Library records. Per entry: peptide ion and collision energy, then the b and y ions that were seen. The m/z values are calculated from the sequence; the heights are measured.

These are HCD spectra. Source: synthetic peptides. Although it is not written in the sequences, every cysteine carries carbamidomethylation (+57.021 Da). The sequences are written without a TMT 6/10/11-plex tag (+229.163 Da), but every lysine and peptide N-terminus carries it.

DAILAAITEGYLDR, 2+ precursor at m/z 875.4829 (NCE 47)
  (345.197,100%) [b1]
  (416.234,86%) [b2]
  (175.119,72%) [y1]
  (529.318,55%) [b3]
  (642.402,34%) [b4]
  (713.440,33%) [b5]
  (784.477,21%) [b6]
  (623.315,18%) [y5]
  (290.146,5%) [y2]
  (403.230,3%) [y3]
  (566.293,3%) [y4]
  (1108.563,3%) [y10]
  (752.357,2%) [y6]
  (853.405,2%) [y7]
  (897.561,2%) [b7]
  (1037.526,2%) [y9]
  (1221.647,2%) [y11]
  (1405.769,2%) [y13]
  (966.489,1%) [y8]

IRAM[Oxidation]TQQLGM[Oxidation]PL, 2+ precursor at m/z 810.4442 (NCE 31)
  (229.155,100%) [y2]
  (622.853,30%) [b9++]
  (696.370,22%) [b10++]
  (537.800,8%) [b7++]
  (594.342,8%) [b8++]
  (376.190,5%) [y3]
  (1391.734,3%) [b10]
  (343.254,2%) [b1]
  (1074.593,2%) [b7]
  (1187.677,2%) [b8]
  (1244.698,2%) [b9]
  (473.771,1%) [b6++]
  (499.355,1%) [b2]
  (946.534,1%) [b6]

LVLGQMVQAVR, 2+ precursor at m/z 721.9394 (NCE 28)
  (343.254,100%) [b1]
  (442.323,87%) [b2]
  (1100.625,61%) [y10]
  (888.472,60%) [y8]
  (555.407,58%) [b3]
  (1001.556,57%) [y9]
  (175.119,50%) [y1]
  (740.487,23%) [b5]
  (871.527,20%) [b6]
  (970.596,18%) [b7]
  (1268.760,15%) [b10]
  (703.392,14%) [y6]
  (1169.691,14%) [b9]
  (612.428,13%) [b4]
  (473.283,8%) [y4]
  (572.352,8%) [y5]
  (831.451,8%) [y7]
  (1098.654,7%) [b8]
  (345.224,5%) [y3]
  (274.187,4%) [y2]

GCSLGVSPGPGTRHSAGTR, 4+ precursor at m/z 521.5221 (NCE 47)
  (704.360,100%) [b5]
  (534.254,88%) [b3]
  (175.119,53%) [y1]
  (548.784,45%) [y11++]
  (597.310,45%) [y12++]
  (447.222,37%) [b2]
  (628.316,29%) [y6]
  (647.338,29%) [b4]
  (520.273,22%) [y10++]
  (640.826,17%) [y13++]
  (491.257,15%) [y5]
  (287.192,14%) [b1]
  (471.747,12%) [y9++]
  (718.871,12%) [y15++]
  (775.413,12%) [y16++]
  (404.225,11%) [y4]
  (443.236,6%) [y8++]
  (803.428,6%) [b6]
  (347.185,5%) [y10+++]
  (333.188,4%) [y3]

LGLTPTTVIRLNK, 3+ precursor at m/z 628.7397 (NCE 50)
  (400.276,100%) [b2]
  (614.407,99%) [b4]
  (513.360,88%) [b3]
  (343.254,62%) [b1]
  (376.276,45%) [y1]
  (490.319,36%) [y2]
  (603.403,32%) [y3]
  (913.556,22%) [b7]
  (1270.804,13%) [y9]
  (812.508,11%) [b6]
  (635.906,4%) [y9++]
  (1072.704,4%) [y7]
  (1012.624,3%) [b8]
  (1371.852,3%) [y10]
  (686.430,2%) [y10++]
  (872.588,2%) [y5]

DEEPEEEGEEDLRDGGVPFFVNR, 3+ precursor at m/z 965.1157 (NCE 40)
  (603.282,100%) [b3]
  (688.875,90%) [y12++]
  (779.420,71%) [y6]
  (345.197,65%) [b1]
  (992.531,65%) [y9]
  (474.240,63%) [b2]
  (175.119,61%) [y1]
  (829.378,37%) [b5]
  (1107.558,31%) [y10]
  (958.420,29%) [b6]
  (1008.429,22%) [b16++]
  (1087.463,19%) [b7]
  (1517.596,18%) [b11]
  (535.299,17%) [y4]
  (289.162,15%) [y2]
  (1146.032,13%) [y20++]
  (388.230,12%) [y3]
  (903.942,12%) [y16++]
  (1057.964,12%) [b17++]
  (700.335,11%) [b4]
  (682.367,10%) [y5]
  (1144.484,10%) [b8]
  (935.510,9%) [y8]
  (746.389,8%) [y13++]
  (1273.527,8%) [b9]
  (632.333,7%) [y11++]
  (878.488,7%) [y7]
  (810.910,6%) [y14++]
  (968.463,6%) [y17++]
  (951.408,5%) [b14++]
  (1180.024,5%) [b19++]
  (1032.985,4%) [y18++]
  (1275.075,4%) [y22++]
  (1402.570,4%) [b10]
  (893.894,3%) [b13++]
  (1106.490,3%) [b18++]
  (1360.114,3%) [b22++]
  (390.214,2%) [y6++]
  (1097.506,2%) [y19++]
  (1253.558,2%) [b20++]
  (1376.743,2%) [y12]
  (875.431,1%) [y15++]

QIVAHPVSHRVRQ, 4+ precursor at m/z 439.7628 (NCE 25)
  (489.783,100%) [y8++]
  (641.418,35%) [b4]
  (471.313,17%) [b2]
  (593.831,16%) [y10++]
  (570.381,12%) [b3]
  (558.313,9%) [y9++]
  (326.858,8%) [y8+++]
  (358.229,8%) [b1]
  (389.742,8%) [b5++]
  (372.544,6%) [y9+++]
  (441.257,5%) [y7++]
  (391.723,2%) [y6++]
  (643.365,2%) [y11++]
  (778.477,2%) [b5]
  (396.223,1%) [y10+++]
  (429.246,1%) [y11+++]

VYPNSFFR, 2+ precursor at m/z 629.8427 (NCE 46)
  (329.239,100%) [b1]
  (767.383,58%) [y6]
  (930.447,27%) [y7]
  (175.119,18%) [y1]
  (556.288,11%) [y4]
  (322.187,8%) [y2]
  (670.331,7%) [y5]
  (937.498,7%) [b6]
  (469.256,6%) [y3]

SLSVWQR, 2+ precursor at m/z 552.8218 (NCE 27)
  (616.387,100%) [b4]
  (175.119,99%) [y1]
  (802.466,47%) [b5]
  (930.525,40%) [b6]
  (317.202,24%) [b1]
  (517.318,21%) [b3]
  (675.357,20%) [y5]
  (430.286,16%) [b2]
  (788.441,16%) [y6]
  (303.178,9%) [y2]
  (489.257,8%) [y3]

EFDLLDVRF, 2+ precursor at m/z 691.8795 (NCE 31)
  (421.256,100%) [y3]
  (962.503,65%) [b6]
  (621.308,26%) [b3]
  (762.451,11%) [y6]
  (734.392,9%) [b4]
  (359.213,7%) [b1]
  (609.340,6%) [b8++]
  (847.476,5%) [b5]
  (506.281,3%) [b2]
  (1024.546,3%) [y8]
  (322.187,2%) [y2]
  (1061.572,2%) [b7]
  (877.478,1%) [y7]

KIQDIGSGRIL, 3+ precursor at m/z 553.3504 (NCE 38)
  (472.302,100%) [b4++]
  (715.446,39%) [y7]
  (602.362,20%) [y6]
  (294.218,14%) [b1++]
  (557.355,13%) [b6++]
  (414.789,12%) [b3++]
  (528.845,11%) [b5++]
  (629.382,10%) [b8++]
  (350.760,9%) [b2++]
  (600.871,8%) [b7++]
  (830.473,8%) [y8]
  (958.532,7%) [y9]
  (132.102,5%) [y1]
  (1071.616,5%) [y10]
  (245.186,4%) [y2]
  (587.428,3%) [b1]
  (401.287,2%) [y3]
  (545.341,2%) [y5]
  (458.309,1%) [y4]

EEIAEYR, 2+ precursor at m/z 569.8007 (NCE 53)
  (488.255,100%) [b2]
  (175.119,80%) [y1]
  (359.213,48%) [b1]
  (338.182,45%) [y2]
  (601.339,23%) [b3]
  (672.377,9%) [b4]
  (326.177,2%) [y5++]
  (538.262,2%) [y4]
  (651.346,2%) [y5]
  (467.225,1%) [y3]
  (780.389,1%) [y6]

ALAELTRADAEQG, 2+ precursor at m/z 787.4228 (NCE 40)
  (301.207,100%) [b1]
  (614.371,88%) [b4]
  (414.291,54%) [b2]
  (585.838,49%) [b9++]
  (485.328,41%) [b3]
  (727.455,40%) [b5]
  (960.474,16%) [y9]
  (492.806,14%) [b7++]
  (1160.554,14%) [y11]
  (828.503,12%) [b6]
  (204.098,11%) [y2]
  (1273.638,10%) [y12]
  (685.878,9%) [b11++]
  (746.343,6%) [y7]
  (847.390,6%) [y8]
  (1089.517,6%) [y10]
  (528.324,4%) [b8++]
  (621.356,3%) [b10++]
  (749.907,3%) [b12++]
  (1170.668,3%) [b9]
  (333.140,2%) [y3]

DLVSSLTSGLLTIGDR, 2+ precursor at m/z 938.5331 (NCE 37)
  (345.197,100%) [b1]
  (458.281,89%) [b2]
  (175.119,71%) [y1]
  (557.350,67%) [b3]
  (1319.717,67%) [y13]
  (844.489,35%) [y8]
  (1032.578,32%) [b8]
  (1418.785,31%) [y14]
  (1531.869,31%) [y15]
  (644.382,28%) [b4]
  (731.414,26%) [b5]
  (1089.599,25%) [b9]
  (1232.684,25%) [y12]
  (1202.683,21%) [b10]
  (931.521,16%) [y9]
  (945.545,15%) [b7]
  (1145.652,15%) [y11]
  (347.167,12%) [y3]
  (561.299,12%) [y5]
  (1315.767,11%) [b11]
  (460.251,10%) [y4]
  (1701.947,10%) [b15]
  (674.383,7%) [y6]
  (787.467,4%) [y7]
  (1416.815,4%) [b12]
  (290.146,2%) [y2]
  (573.330,1%) [y11++]